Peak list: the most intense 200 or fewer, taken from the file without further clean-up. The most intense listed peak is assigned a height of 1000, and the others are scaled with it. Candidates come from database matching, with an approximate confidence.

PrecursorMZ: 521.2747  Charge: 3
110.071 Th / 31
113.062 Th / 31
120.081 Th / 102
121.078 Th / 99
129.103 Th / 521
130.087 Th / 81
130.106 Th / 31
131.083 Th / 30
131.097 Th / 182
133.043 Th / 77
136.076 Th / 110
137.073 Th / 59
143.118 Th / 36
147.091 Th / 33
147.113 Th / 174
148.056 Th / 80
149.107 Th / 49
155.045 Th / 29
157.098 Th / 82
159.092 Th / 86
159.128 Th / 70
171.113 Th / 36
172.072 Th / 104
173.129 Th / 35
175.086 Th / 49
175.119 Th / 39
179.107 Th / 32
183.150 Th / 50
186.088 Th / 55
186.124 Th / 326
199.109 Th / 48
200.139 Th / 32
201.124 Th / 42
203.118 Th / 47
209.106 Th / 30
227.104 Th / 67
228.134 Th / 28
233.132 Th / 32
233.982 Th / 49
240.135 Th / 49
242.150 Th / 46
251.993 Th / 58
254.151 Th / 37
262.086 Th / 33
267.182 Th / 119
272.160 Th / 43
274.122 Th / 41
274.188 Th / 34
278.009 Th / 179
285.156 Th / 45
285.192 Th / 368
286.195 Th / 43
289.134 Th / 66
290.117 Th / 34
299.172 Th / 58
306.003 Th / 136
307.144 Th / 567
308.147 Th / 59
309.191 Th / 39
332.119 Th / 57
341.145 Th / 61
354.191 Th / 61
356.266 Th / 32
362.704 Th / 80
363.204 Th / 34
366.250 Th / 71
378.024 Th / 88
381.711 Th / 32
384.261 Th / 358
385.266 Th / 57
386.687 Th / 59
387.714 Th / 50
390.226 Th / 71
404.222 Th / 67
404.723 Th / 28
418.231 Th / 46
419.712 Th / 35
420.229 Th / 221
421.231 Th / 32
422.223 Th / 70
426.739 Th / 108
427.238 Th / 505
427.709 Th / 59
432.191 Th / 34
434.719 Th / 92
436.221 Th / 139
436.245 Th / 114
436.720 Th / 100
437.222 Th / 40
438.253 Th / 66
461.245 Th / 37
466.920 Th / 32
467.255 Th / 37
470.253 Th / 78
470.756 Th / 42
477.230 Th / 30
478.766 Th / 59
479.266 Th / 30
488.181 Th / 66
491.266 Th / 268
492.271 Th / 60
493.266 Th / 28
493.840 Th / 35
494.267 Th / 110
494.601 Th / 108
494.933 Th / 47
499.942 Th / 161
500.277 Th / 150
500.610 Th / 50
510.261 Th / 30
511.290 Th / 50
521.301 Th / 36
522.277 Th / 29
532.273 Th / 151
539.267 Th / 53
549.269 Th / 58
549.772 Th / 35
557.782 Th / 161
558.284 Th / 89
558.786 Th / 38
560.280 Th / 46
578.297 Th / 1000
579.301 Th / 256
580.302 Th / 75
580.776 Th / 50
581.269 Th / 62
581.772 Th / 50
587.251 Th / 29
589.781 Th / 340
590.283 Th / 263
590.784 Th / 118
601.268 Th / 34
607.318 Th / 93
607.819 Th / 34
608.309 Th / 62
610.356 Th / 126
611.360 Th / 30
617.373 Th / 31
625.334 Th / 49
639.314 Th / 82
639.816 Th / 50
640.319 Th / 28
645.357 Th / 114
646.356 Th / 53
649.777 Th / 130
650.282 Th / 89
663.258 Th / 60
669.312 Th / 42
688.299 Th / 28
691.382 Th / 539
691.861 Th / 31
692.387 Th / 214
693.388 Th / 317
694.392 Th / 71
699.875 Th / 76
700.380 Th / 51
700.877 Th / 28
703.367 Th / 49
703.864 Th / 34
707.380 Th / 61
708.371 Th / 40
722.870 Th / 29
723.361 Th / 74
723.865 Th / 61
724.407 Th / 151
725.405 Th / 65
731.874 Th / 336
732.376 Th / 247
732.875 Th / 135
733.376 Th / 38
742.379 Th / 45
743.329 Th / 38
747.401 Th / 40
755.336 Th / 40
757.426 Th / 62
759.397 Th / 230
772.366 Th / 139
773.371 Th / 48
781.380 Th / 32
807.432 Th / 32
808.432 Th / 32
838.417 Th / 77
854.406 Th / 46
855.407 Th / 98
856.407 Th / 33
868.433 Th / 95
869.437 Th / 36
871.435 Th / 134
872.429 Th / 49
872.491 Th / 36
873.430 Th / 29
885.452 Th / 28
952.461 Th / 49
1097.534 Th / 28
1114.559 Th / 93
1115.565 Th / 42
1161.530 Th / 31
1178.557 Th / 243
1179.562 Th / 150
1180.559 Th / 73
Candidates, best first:
* VGKVPENM(ox)LSAIC(cam)K | 0.99
Monoisotopic mass: 1560.8004 Da
Intensity explained: 62%
Bond coverage: 12 of 13
Source protein: Mitogen-activated protein kinase kinase 1 (MKK1, Q94A06)
Order not shown by the fragments: P5-E6
Peaks accounted for:
129.103  a(2)+
130.087  y(1)-NH3+
130.106  a(2)+ 13C
133.043  imm(C(cam))
147.113  y(1)+
157.098  b(2)+
173.129  internal-LS-CO
186.124  internal-GK
199.109  internal-PE-CO
201.124  internal-LS
227.104  internal-PE
254.151  internal-LSA-H2O
262.086  internal-NM(ox)
267.182  b(3)-H2O+
272.160  internal-LSA
274.122  internal-IC(cam)
285.192  b(3)+
286.195  b(3)+ 13C
289.134  y(2)-H2O+
290.117  y(2)-NH3+
307.144  y(2)+
308.147  y(2)+ 13C
341.145  internal-PEN
354.191  b(7)-NH3++
356.266  a(4)+
362.704  b(7)++
363.204  b(7)++ 13C
366.250  b(4)-H2O+
384.261  b(4)+
385.266  b(4)+ 13C
387.714  y(7)-CH4SO++
419.712  y(7)++
420.229  y(3)+
421.231  y(3)+ 13C
427.709  b(8)-NH3++
432.191  internal-SAIC(cam)
436.221  b(8)++
436.720  b(8)++ 13C
437.222  b(8)++ 13C2
488.181  internal-PENM(ox)
491.266  y(4)+
492.271  y(4)+ 13C
493.266  y(4)+ 13C2
499.942  p-CH4SO+++
500.277  p-CH4SO+++ 13C
500.610  p-CH4SO+++ 13C2
557.782  y(10)-CH4SO++
558.284  y(10)-CH4SO++ 13C
558.786  y(10)-CH4SO++ 13C2
578.297  y(5)+
579.301  y(5)+ 13C
580.302  y(5)+ 13C2
580.776  y(10)-H2O++
581.269  y(10)-NH3++
581.772  y(10)-NH3++ 13C
589.781  y(10)++
590.283  y(10)++ 13C
590.784  y(10)++ 13C2
601.268  internal-PENM(ox)L
607.318  y(11)-CH4SO++
607.819  y(11)-CH4SO++ 13C
610.356  b(6)+
611.360  b(6)+ 13C
639.314  y(11)++
639.816  y(11)++ 13C
640.319  y(11)++ 13C2
688.299  internal-PENM(ox)LS
691.382  y(6)+
692.387  y(6)+ 13C
699.875  y(13)-CH4SO++
700.380  y(13)-CH4SO++ 13C
700.877  y(13)-CH4SO++ 13C2
703.367  y(12)++
703.864  y(12)++ 13C
707.380  b(7)-NH3+
708.371  b(7)-NH3+ 13C
722.870  y(13)-H2O++
723.361  y(13)-NH3++
723.865  y(13)-NH3++ 13C
724.407  b(7)+
725.405  b(7)+ 13C
731.874  y(13)++
732.376  y(13)++ 13C
732.875  y(13)++ 13C2
733.376  y(13)++ 13C3
807.432  b(8)-CH4SO+
808.432  b(8)-CH4SO+ 13C
838.417  y(7)+
854.406  b(8)-NH3+
871.435  b(8)+
872.429  b(8)+ 13C
873.430  b(8)+ 13C2
952.461  y(8)+
1114.559  y(10)-CH4SO+
1115.565  y(10)-CH4SO+ 13C
1161.530  y(10)-NH3+
1178.557  y(10)+
1179.562  y(10)+ 13C
1180.559  y(10)+ 13C2

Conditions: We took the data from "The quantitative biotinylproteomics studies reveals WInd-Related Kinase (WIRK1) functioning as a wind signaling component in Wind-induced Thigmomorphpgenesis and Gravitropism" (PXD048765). Biological source: Arabidopsis thaliana. The sample: material: aerial parts; treatment: wind 4 m/s for 5 min; genotype: MKK1-TurboID transgenic. Which instrument? Orbitrap Fusion Lumos.